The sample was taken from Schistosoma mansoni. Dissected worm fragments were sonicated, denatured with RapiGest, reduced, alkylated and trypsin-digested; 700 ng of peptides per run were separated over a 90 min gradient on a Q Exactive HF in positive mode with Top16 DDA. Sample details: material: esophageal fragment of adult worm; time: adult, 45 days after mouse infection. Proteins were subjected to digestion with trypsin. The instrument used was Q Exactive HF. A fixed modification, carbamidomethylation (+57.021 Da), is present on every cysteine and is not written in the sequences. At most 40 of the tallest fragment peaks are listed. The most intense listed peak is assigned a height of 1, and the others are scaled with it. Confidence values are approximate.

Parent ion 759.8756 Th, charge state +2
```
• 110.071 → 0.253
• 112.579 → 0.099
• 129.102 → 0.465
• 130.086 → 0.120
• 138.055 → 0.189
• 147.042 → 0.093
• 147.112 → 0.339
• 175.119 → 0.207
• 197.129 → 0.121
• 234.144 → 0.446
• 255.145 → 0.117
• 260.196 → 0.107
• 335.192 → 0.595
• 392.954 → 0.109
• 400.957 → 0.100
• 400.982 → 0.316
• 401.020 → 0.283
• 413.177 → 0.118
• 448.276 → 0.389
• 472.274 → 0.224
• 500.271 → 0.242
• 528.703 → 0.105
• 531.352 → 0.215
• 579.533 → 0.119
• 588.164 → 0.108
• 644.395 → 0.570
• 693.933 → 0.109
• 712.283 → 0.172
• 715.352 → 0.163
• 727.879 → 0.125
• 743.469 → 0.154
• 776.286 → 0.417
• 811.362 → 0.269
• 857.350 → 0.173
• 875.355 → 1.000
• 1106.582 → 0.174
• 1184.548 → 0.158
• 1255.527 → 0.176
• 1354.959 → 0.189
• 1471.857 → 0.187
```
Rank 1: TSSHTM(ox)DVPVITSK
Confidence in the match: 0.99
Formula: C63H107N17O24S | Theoretical neutral mass: 1517.7396 Da | Mass error: -1.9 ppm | Explained intensity: 64% | Bond coverage: 7 of 13 | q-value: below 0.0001 | Protein: Eukaryotic translation initiation factor 5A (G4VDD2) | Location: 76-89 | Taxon: Schistosoma mansoni | Precursor neutral mass: 1517.737 Da
Assigned peaks:
110.07  imm H
129.10  y1-H2O+
130.09  y1-NH3+
147.11  y1+
197.13  internal-VP
234.14  y2+
335.19  y3+
413.18  b4+
448.28  y4+
644.40  y6+
712.28  b7-CH4SO+
727.88  precursor-CH4SO++
743.47  y7+
776.29  b7+
811.36  b8-CH4SO+
857.35  b8-H2O+
875.36  b8+
1106.58  y10+
1184.55  b11+